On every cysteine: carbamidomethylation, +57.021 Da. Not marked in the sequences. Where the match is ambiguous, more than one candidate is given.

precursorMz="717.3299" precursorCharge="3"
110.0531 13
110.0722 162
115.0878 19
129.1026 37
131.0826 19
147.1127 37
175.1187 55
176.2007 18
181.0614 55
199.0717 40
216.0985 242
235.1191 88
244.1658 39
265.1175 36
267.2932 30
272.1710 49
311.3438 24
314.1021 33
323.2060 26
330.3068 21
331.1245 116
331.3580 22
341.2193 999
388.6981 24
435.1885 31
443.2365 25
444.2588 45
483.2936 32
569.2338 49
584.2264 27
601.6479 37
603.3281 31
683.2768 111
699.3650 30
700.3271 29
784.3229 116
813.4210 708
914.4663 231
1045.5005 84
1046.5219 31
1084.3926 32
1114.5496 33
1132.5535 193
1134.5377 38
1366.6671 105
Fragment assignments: 110.07 -> H immonium, 175.12 -> y1, 199.07 -> b2-17, 216.10 -> b2, 235.12 -> int PH, 272.17 -> y2, 314.10 -> b3-17, 331.12 -> b3, 444.26 -> y4, 683.28 -> b6, 784.32 -> b7, 813.42 -> y8, 914.47 -> y9, 1045.50 -> y10, 1114.55 -> y11-18, 1132.55 -> y11, 1366.67 -> y13
Candidate peptides:
1. SQDSQHTPHSMTPSNATAPR [high]
Precursor mass error: +3.3 ppm
Bonds covered: 11 of 19
Protein's organism: Homo sapiens
Precursor neutral mass: 2148.968 Da
Order not shown by the fragments: S1-Q2, S4-H6, P8-H9, P13-A16, T17-A18

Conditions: Species of origin: Homo sapiens. Peptides were produced with trypsin as the protease. Peptide fragmentation: HCD.